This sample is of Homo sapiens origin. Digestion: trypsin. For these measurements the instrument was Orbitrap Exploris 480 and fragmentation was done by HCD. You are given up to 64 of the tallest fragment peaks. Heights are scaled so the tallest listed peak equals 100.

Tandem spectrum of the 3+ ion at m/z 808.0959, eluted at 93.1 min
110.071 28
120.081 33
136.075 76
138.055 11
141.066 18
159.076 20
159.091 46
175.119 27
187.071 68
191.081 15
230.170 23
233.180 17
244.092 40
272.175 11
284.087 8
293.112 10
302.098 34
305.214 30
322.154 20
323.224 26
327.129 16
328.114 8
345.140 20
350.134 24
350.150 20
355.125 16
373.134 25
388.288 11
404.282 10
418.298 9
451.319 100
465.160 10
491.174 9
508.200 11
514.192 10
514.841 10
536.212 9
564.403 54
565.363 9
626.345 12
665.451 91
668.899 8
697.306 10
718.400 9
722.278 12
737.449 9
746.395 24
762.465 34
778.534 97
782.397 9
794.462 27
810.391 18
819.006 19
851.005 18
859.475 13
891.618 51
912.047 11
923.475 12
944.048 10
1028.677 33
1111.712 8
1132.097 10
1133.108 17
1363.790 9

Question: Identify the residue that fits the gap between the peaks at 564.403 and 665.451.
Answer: Measured gap 101.048 versus residue mass 101.048: a match to threonine (T).

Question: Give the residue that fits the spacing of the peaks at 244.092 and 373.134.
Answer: The residue matching the gap of 129.042 is glutamate (E), residue mass 129.043.

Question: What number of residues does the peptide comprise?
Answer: It contains 18 residues.

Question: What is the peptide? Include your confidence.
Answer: ADGEYWLGLQNM[+15.9949]HLLTLK[+304.2071], secure

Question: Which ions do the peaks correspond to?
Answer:
  110.071 imm(H)
  136.075 imm(Y)
  159.076 a2
  159.091 imm(W)
  187.071 b2
  244.092 b3
  284.087 internal DGE-18
  293.112 internal EY
  302.098 internal DGE
  305.214 intact tag
  322.154 internal YW-28
  345.140 a4
  350.134 internal GEY
  350.150 internal YW
  355.125 b4-18
  373.134 b4
  451.319 y1
  465.160 internal DGEY
  514.841 y6(2+)
  536.212 internal GEYW
  564.403 y2
  665.451 y3
  722.278 b6
  762.465 y11-64(2+)
  778.534 y4
  794.462 y11(2+)
  819.006 y12-64(2+)
  851.005 y12(2+)
  891.618 y5
  912.047 y13-64(2+)
  944.048 y13(2+)
  1028.677 y6
  1111.712 y7-64

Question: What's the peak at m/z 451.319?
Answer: m/z 451.319 corresponds to y1, i.e. the last residue (K), charge 1+.